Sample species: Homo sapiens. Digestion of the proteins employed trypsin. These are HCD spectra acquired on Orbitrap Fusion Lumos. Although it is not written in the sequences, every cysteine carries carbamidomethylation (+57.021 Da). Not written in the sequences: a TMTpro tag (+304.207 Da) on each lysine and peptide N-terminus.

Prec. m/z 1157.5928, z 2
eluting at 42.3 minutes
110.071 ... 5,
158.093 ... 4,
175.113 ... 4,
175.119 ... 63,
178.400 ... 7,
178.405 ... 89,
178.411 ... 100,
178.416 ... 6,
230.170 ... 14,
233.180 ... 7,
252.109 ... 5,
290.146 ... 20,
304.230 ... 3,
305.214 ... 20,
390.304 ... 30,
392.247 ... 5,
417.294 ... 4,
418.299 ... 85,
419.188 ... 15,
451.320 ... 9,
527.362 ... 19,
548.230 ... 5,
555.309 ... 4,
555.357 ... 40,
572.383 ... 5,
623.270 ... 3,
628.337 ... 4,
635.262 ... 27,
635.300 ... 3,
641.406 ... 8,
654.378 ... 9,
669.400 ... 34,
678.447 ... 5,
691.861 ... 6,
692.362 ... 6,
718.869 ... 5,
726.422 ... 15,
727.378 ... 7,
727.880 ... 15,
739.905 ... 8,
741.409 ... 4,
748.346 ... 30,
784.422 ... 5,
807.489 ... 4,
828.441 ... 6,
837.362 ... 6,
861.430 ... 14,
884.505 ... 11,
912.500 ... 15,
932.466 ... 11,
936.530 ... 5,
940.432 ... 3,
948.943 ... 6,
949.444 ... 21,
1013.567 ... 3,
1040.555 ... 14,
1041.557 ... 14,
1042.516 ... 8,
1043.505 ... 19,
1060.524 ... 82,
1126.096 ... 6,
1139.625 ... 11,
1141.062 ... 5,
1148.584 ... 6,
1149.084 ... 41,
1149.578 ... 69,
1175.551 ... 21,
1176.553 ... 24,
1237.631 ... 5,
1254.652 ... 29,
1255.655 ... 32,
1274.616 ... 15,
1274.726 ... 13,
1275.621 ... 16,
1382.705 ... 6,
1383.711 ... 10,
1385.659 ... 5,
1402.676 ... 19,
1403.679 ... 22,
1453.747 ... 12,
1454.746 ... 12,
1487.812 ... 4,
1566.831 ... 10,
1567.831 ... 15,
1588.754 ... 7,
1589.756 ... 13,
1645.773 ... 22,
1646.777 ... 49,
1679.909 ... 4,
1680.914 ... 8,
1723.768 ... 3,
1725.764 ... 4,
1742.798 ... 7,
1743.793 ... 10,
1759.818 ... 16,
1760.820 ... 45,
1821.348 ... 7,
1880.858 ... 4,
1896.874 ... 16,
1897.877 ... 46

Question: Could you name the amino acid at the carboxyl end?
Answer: Arginine, written R.

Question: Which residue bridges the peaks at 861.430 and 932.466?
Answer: Measured gap 71.036 versus residue mass 71.037: a match to alanine (A).

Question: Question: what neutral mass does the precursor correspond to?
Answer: With 1.00728 as the proton mass, (m/z − 1.00728) × 2 = 2313.171 Da.

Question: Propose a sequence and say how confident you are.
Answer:
* LHNGWQVDQAILSEEDR (99%)

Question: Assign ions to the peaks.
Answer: 110.071 H immonium; 158.093 y1-NH3; 175.119 y1; 252.109 internal HN; 290.146 y2; 305.214 tag ion; 390.304 a1; 418.299 b1; 419.188 y3; 527.362 a2; 548.230 y4; 555.357 b2; 635.262 y5; 641.406 a3; 669.400 b3; 691.861 b9^2+; 692.362 b9^2+ 13C; 718.869 b10-NH3^2+; 726.422 b4; 727.378 b10^2+; 748.346 y6; 861.430 y7; 884.505 a5; 912.500 b5; 932.466 y8; 940.432 y16-NH3^2+; 948.943 y16^2+; 1040.555 b6; 1041.557 b6 13C; 1042.516 y9-H2O; 1043.505 y9-NH3; 1060.524 y9; 1139.625 b7; 1148.584 parent-H2O^2+; 1149.084 parent-NH3^2+; 1149.578 parent-NH3^2+ 13C; 1175.551 y10; 1176.553 y10 13C; 1237.631 b8-NH3; 1254.652 b8; 1255.655 b8 13C; 1274.616 y11; 1275.621 y11 13C; 1382.705 b9; 1383.711 b9 13C; 1385.659 y12-NH3; 1402.676 y12; 1403.679 y12 13C; 1453.747 b10; 1454.746 b10 13C; 1566.831 b11; 1567.831 b11 13C; 1588.754 y13; 1589.756 y13 13C; 1645.773 y14; 1679.909 b12; 1680.914 b12 13C; 1742.798 y15-NH3; 1743.793 y15-NH3 13C; 1759.818 y15; 1896.874 y16

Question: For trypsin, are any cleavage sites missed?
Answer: No site was missed.

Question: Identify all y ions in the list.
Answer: y1, y2, y3, y4, y5, y6, y7, y8, y9, y10, y11, y12, y13, y14, y15 and y16.

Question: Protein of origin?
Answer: Thioredoxin-like protein 4A (TXNL4A, P83876), residues 8 to 24.